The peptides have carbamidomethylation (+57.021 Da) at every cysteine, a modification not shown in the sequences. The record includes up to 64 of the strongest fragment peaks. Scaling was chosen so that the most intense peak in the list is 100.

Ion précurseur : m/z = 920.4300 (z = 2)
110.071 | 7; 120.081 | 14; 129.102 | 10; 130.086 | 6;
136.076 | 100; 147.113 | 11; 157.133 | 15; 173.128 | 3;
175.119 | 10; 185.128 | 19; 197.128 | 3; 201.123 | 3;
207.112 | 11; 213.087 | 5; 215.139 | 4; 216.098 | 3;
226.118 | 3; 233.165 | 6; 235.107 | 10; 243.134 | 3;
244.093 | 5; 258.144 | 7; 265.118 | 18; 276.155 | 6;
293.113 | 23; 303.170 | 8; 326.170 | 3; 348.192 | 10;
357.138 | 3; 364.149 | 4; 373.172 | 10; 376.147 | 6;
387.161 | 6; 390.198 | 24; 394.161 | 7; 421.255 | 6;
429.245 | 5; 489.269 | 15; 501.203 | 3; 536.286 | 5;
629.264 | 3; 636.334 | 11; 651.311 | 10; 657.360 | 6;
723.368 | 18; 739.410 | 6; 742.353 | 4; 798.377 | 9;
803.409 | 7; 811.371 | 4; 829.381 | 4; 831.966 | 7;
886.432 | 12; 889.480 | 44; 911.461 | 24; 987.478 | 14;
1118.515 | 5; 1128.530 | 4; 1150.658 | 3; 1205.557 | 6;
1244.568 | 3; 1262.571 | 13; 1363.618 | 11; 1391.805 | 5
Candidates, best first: {"LAYETGSMTYSFVNEK": "99%"}
Share of listed intensity explained: 65%; Bond coverage: 14 of 15; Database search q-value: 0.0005; Precursor neutral mass: 1838.845 Da
Ions assigned:
110.071 | 7 none; 120.081 | 14 Imm-F; 129.102 | 10 y1-H2O; 130.086 | 6 y1-NH3;
136.076 | 100 Imm-Y; 147.113 | 11 y1; 157.133 | 15 a2; 173.128 | 3 none;
175.119 | 10 none; 185.128 | 19 b2; 197.128 | 3 none; 201.123 | 3 none;
207.112 | 11 int AY-CO; 213.087 | 5 none; 215.139 | 4 none; 216.098 | 3 int NE-CO;
226.118 | 3 none; 233.165 | 6 none; 235.107 | 10 int AY; 243.134 | 3 none;
244.093 | 5 int NE; 258.144 | 7 y2-H2O; 265.118 | 18 int TY; 276.155 | 6 y2;
293.113 | 23 int YE; 303.170 | 8 none; 326.170 | 3 none; 348.192 | 10 b3;
357.138 | 3 none; 364.149 | 4 int AYE; 373.172 | 10 y3-NH3; 376.147 | 6 int YET-H2O;
387.161 | 6 none; 390.198 | 24 y3; 394.161 | 7 int YET; 421.255 | 6 none;
429.245 | 5 none; 489.269 | 15 y4; 501.203 | 3 none; 536.286 | 5 none;
629.264 | 3 none; 636.334 | 11 y5; 651.311 | 10 none; 657.360 | 6 none;
723.368 | 18 y6; 739.410 | 6 none; 742.353 | 4 none; 798.377 | 9 none;
803.409 | 7 none; 811.371 | 4 none; 829.381 | 4 none; 831.966 | 7 none;
886.432 | 12 y7; 889.480 | 44 none; 911.461 | 24 none; 987.478 | 14 y8;
1118.515 | 5 y9; 1128.530 | 4 none; 1150.658 | 3 none; 1205.557 | 6 y10;
1244.568 | 3 y11-H2O; 1262.571 | 13 y11; 1363.618 | 11 y12; 1391.805 | 5 none

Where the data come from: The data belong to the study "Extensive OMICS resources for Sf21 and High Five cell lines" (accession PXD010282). The study covers Spodoptera frugiperda and Trichoplusia ni. Experimental condition: strain: Sf21; material: cells; extract: tryptic peptides, high pH reversed-phase prefractionated; method: MaxQuant Andromeda peak list, HCD FTMS. Peptides were produced with trypsin as the protease. Fragment m/z values are singly charged equivalents where a charge could be assigned, and as recorded otherwise.